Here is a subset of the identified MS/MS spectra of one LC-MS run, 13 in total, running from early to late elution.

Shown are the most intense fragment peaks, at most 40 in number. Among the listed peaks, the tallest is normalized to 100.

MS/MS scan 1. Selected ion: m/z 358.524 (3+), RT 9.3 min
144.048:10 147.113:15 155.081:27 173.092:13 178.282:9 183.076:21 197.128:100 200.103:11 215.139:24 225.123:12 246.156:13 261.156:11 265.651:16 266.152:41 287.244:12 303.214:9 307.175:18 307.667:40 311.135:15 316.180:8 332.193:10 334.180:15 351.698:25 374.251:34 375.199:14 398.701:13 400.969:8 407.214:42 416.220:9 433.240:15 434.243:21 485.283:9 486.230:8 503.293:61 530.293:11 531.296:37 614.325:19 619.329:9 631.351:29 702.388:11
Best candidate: ELEAQEARK (prob. 0.99)
Modified residues: none
Chemical formula: C44H76N14O17
Monoisotopic mass: 1072.5513 Da
Order not shown by the fragments: E1-L2
Annotation: 147.11 y1, 200.10 int AQ, 215.14 a2, 225.12 b2-H2O, 303.21 y2, 307.18 y5-H2O++, 307.67 y5-NH3++, 316.18 y5++, 351.70 y6++, 374.25 y3, 407.21 y7-H2O++, 416.22 y7++, 485.28 y4-H2O, 503.29 y4, 614.33 y5-NH3, 631.35 y5, 702.39 y6

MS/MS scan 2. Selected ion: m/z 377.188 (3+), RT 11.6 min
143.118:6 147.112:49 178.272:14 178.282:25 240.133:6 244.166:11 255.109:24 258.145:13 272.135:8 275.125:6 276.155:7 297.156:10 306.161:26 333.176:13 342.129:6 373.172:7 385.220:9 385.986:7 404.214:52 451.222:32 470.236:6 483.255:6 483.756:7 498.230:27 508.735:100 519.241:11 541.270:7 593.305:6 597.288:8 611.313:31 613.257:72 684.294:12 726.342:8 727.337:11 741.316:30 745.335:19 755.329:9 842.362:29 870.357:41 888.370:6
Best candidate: IDRPEDAGEK (prob. 0.99)
Modified residues: none
Chemical formula: C46H76N14O19
Monoisotopic mass: 1128.5411 Da
Order not shown by the fragments: P4-E5
Annotation: 147.11 y1, 258.15 y2-H2O, 272.14 int DR, 276.16 y2, 297.16 b5-H2O++, 306.16 b5++, 333.18 y3, 342.13 int PED, 373.17 y7++, 385.22 b3, 404.21 y4, 451.22 y8++, 498.23 int DRPE, 508.74 y9++, 519.24 y5, 593.31 b5-H2O, 611.31 b5, 726.34 b6, 745.34 y7

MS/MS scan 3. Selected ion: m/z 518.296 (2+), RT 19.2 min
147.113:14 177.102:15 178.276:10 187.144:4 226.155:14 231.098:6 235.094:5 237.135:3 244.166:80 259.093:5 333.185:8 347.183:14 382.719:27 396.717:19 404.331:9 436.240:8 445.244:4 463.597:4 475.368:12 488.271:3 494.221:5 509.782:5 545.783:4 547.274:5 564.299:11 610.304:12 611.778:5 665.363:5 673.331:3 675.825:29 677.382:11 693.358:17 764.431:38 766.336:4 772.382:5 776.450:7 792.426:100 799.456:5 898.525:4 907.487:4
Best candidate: HVRNWVPK (prob. 0.99)
Modified residues: none
Chemical formula: C48H74N16O10
Monoisotopic mass: 1034.5774 Da
Order not shown by the fragments: R3-W5
Annotation: 147.11 y1, 226.16 y2-H2O, 237.14 b2, 244.17 y2, 347.18 b5++, 396.72 b6++, 436.24 b7-H2O++, 445.24 b7++, 509.78 prec-NH3++, 665.36 a5, 693.36 b5, 764.43 a6, 792.43 b6, 799.46 y6, 898.53 y7

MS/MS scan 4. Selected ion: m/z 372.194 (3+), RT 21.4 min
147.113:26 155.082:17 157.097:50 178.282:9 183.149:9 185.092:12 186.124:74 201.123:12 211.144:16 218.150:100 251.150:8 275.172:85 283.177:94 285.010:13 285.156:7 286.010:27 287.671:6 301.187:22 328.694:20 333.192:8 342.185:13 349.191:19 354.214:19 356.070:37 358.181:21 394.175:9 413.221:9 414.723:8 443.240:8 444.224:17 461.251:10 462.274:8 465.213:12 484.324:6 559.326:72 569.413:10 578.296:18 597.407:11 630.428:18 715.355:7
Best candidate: NTALHLAC(+57.02)SK (prob. 0.90)
Modified residues: carbamidomethylation on C8
Chemical formula: C46H79N15O15S
Monoisotopic mass: 1113.5601 Da
Order not shown by the fragments: N1-A3, C8-S9
Annotation: 147.11 y1, 358.18 y6++, 394.18 y3, 414.72 y7++, 465.21 y4, 578.30 y5, 715.36 y6

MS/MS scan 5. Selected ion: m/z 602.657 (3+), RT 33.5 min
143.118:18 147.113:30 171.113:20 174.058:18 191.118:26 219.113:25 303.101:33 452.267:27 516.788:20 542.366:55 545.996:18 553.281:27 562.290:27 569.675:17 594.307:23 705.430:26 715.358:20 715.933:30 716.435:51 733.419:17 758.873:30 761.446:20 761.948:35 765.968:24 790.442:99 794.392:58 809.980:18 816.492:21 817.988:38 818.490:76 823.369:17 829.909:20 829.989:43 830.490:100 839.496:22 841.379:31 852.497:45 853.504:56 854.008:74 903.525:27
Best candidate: SNTHISNSLFYPLGKK (prob. 0.90)
Modified residues: none
Chemical formula: C82H128N22O24
Monoisotopic mass: 1804.9472 Da
Order not shown by the fragments: S1-S8, P12-K15
Annotation: 147.11 y1, 542.37 y5, 705.43 y6, 823.37 b8-H2O, 841.38 b8, 852.50 y7

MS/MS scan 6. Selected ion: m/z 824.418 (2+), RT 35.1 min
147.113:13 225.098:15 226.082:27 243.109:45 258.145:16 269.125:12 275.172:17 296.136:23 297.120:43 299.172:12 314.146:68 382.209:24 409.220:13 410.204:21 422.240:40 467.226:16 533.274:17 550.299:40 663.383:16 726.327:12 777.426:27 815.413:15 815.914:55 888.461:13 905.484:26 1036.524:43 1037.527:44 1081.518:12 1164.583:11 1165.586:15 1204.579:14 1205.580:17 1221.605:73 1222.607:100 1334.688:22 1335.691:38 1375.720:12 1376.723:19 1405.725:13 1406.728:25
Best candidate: QNALGQMQNIQFQK (prob. 0.99)
Modified residues: none
Chemical formula: C70H114N22O22S
Monoisotopic mass: 1646.8199 Da
Order not shown by the fragments: Q1-N2
Annotation: 147.11 y1, 225.10 b2-H2O, 226.08 b2-NH3, 243.11 b2, 258.15 y2-NH3, 275.17 y2, 296.14 b3-H2O, 297.12 b3-NH3, 299.17 int NAL, 314.15 b3, 409.22 b4-H2O, 410.20 b4-NH3, 422.24 y3, 467.23 b5-NH3, 533.27 y4-NH3, 550.30 y4, 663.38 y5, 726.33 b7-NH3, 777.43 y6, 815.41 prec-H2O++, 888.46 y7-NH3, 905.48 y7, 1036.52 y8, 1037.53 y8 isotope, 1081.52 b10-NH3, 1164.58 y9, 1165.59 y9 isotope, 1204.58 y10-NH3, 1205.58 y10-NH3 isotope, 1221.61 y10, 1222.61 y10 isotope, 1334.69 y11, 1405.73 y12

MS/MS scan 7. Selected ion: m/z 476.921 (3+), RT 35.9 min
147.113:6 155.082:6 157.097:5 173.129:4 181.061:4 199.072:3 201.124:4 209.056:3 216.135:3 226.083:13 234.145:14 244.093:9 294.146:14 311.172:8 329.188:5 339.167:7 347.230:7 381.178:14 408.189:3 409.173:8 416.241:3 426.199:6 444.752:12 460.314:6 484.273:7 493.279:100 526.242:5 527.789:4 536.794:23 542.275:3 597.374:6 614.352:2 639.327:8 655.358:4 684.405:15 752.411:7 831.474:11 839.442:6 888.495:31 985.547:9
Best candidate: ENLSPGFSHLLSK (prob. 0.99)
Modified residues: none
Chemical formula: C64H101N17O20
Monoisotopic mass: 1427.7409 Da
Order not shown by the fragments: E1-N2
Annotation: 147.11 y1, 155.08 int PG, 173.13 int LS-CO, 201.12 int LS, 216.14 y2-H2O, 226.08 b2-H2O, 234.15 y2, 244.09 b2, 339.17 b3-H2O, 347.23 y3, 416.24 y7++, 426.20 b4-H2O, 444.75 y8++, 460.31 y4, 484.27 y9-H2O++, 493.28 y9++, 526.24 int PGFSH, 527.79 y10-H2O++, 536.79 y10++, 597.37 y5, 639.33 int PGFSHL, 684.41 y6, 831.47 y7, 888.50 y8, 985.55 y9

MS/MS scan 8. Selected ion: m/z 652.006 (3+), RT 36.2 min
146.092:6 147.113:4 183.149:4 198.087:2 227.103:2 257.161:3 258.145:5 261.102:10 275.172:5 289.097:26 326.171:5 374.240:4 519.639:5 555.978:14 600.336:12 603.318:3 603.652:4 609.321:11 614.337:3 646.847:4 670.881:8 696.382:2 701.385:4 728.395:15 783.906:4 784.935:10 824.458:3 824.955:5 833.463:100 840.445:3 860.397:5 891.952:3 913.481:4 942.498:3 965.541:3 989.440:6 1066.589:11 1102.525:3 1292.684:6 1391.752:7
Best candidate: AGC(+57.02)PLDLERAGLTPEVQK (prob. 0.99)
Modified residues: carbamidomethylation on C3
Chemical formula: C83H140N24O28S
Monoisotopic mass: 1952.9990 Da
Order not shown by the fragments: A1-G2, E8-L12, P14-E15
Annotation: 147.11 y1, 227.10 int PE, 257.16 y2-H2O, 258.15 y2-NH3, 261.10 a3, 275.17 y2, 289.10 b3, 326.17 int PLD, 374.24 y3, 555.98 y15+++, 600.34 y5, 609.32 y16+++, 614.34 y11++, 670.88 y12++, 701.39 y6, 728.40 y13++, 784.94 y14++, 824.46 y15-H2O++, 824.96 y15-NH3++, 833.46 y15++, 913.48 y16++

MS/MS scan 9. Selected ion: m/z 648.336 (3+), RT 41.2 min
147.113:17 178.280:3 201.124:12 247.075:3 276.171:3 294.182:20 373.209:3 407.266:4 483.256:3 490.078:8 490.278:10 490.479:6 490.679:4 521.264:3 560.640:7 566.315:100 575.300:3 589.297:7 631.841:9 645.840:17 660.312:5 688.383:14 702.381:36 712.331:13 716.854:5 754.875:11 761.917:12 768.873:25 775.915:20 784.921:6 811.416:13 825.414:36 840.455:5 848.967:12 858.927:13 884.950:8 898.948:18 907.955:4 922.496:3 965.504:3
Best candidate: MDPNTGRSRGFGFILFK (prob. 0.90)
Modified residues: none
Chemical formula: C88H135N25O23S
Monoisotopic mass: 1941.9883 Da
Order not shown by the fragments: M1-D2, P3-F13
Annotation: 147.11 y1, 247.08 b2, 276.17 y2-H2O, 294.18 y2, 407.27 y3, 566.32 y15+++, 712.33 b13++, 768.87 b14++, 825.41 b15++, 840.46 y15-NH3++, 848.97 y15++, 898.95 b16++

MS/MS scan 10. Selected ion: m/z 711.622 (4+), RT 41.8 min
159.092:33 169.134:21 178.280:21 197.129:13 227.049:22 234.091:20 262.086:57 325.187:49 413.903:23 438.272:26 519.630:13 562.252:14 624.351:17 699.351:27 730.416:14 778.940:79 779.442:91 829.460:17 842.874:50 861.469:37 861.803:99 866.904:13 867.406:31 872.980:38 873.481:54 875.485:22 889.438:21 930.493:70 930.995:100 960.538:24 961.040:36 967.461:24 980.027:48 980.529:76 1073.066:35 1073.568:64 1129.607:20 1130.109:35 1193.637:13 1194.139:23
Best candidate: TC(+57.02)PVQLWVDSTPPPGTRVRAMAIYK (prob. 0.90)
Modified residues: carbamidomethylation on C2
Chemical formula: C127H203N35O35S2
Monoisotopic mass: 2842.4622 Da
Order not shown by the fragments: T1-C2, P3-V4, P13-K25
Annotation: 159.09 immonium W, 234.09 a2, 262.09 b2, 325.19 int PVQ, 438.27 int PVQL, 519.63 y14+++, 624.35 y11-H2O++, 699.35 b6, 730.42 y13++, 778.94 y14++, 779.44 y14++ isotope, 829.46 y15++, 861.47 y23+++, 861.80 y23+++ isotope, 872.98 y16++, 873.48 y16++ isotope, 930.49 y17++, 931.00 y17++ isotope, 967.46 b8-NH3, 980.03 y18++, 980.53 y18++ isotope, 1073.07 y19++, 1073.57 y19++ isotope, 1129.61 y20++, 1130.11 y20++ isotope, 1193.64 y21++, 1194.14 y21++ isotope

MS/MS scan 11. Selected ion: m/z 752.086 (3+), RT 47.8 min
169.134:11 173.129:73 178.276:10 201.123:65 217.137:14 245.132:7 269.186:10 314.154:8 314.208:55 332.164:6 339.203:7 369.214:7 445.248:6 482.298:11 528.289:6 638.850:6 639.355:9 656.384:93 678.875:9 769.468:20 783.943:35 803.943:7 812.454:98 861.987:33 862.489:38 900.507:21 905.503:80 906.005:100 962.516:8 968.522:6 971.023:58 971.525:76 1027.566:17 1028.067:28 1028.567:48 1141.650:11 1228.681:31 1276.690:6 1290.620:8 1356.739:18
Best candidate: SLLMSVGPIQSLQMLPQQRK (prob. 0.99)
Modified residues: none
Chemical formula: C98H172N28O28S2
Monoisotopic mass: 2253.2337 Da
Order not shown by the fragments: S1-L2, P8-I9, P16-K20
Annotation: 173.13 a2, 201.12 b2, 217.14 int LM-CO, 245.13 int LM, 314.15 int LMS-H2O, 314.21 b3, 332.16 int LMS, 339.20 int PIQ, 445.25 b4, 639.36 y5-NH3, 656.38 y5, 678.88 y11++, 769.47 y6, 783.94 y13++, 803.94 y14-NH3++, 812.45 y14++, 861.99 y15++, 862.49 y15++ isotope, 900.51 y7, 905.50 y16++, 906.01 y16++ isotope, 962.52 y17-NH3++, 971.02 y17++, 971.53 y17++ isotope, 1027.57 y18++, 1028.07 y18++ isotope, 1028.57 y8, 1141.65 y9, 1228.68 y10, 1356.74 y11

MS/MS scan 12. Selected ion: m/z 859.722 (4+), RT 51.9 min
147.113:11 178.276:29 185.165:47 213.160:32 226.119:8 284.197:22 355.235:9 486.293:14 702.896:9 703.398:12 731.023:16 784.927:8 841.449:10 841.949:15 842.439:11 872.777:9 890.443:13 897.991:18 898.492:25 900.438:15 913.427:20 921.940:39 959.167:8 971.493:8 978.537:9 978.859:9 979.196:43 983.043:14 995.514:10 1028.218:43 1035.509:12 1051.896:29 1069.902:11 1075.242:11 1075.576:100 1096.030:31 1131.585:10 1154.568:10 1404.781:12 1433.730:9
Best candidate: LVAAFGELRSLADQGIINYPYSTREVVNIVK (prob. 0.90)
Modified residues: none
Chemical formula: C156H251N41O46
Monoisotopic mass: 3434.8562 Da
Order not shown by the fragments: L1-V2, G6-Q14, G15-I16, N18-Y19, P20-V30
Annotation: 147.11 y1, 185.17 a2, 213.16 b2, 284.20 b3, 355.24 b4, 702.90 y12++, 703.40 y12++ isotope, 841.45 y14++, 841.95 y14++ isotope, 897.99 y15++, 898.49 y15++ isotope, 978.86 y26+++, 983.04 y17++, 1075.24 y29+++, 1131.59 y20-NH3++, 1404.78 y12

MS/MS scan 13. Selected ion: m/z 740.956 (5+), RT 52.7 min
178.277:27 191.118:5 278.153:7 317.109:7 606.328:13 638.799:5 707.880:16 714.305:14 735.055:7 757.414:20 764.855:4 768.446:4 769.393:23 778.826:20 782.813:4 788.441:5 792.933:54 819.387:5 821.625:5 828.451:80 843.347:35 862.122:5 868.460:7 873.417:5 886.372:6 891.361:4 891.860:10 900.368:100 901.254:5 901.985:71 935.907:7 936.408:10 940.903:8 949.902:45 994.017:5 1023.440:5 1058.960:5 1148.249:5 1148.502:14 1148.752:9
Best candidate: SNDISIHHFTC(+57.02)DEENVFAAVGRGLYVYSLQMK (prob. 0.90)
Modified residues: carbamidomethylation on C11
Chemical formula: C163H246N44O51S2
Monoisotopic mass: 3699.7450 Da
Order not shown by the fragments: S1-D3, I4-D12, G21-Y25, S28-Q30, M31-K32
Annotation: 278.15 y2, 317.11 b3, 606.33 y5, 707.88 y12++, 714.31 b12++, 757.41 y13++, 769.39 y6, 778.83 b13++, 792.93 y14++, 828.45 y15++, 843.35 b14++, 868.46 y7, 891.36 b15-H2O++, 891.86 b15-NH3++, 900.37 b15++, 901.99 y16++, 940.90 b16-H2O++, 949.90 b16++, 1023.44 b17++, 1058.96 b18++

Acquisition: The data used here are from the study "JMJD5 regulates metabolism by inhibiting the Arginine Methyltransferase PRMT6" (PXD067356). Species in the dataset: Homo sapiens and Mus musculus. The sample: genotype: JMJD5 catalytically dead mutant. Protein digestion was performed with trypsin. Note that the data were acquired on Orbitrap Fusion Lumos with HCD fragmentation.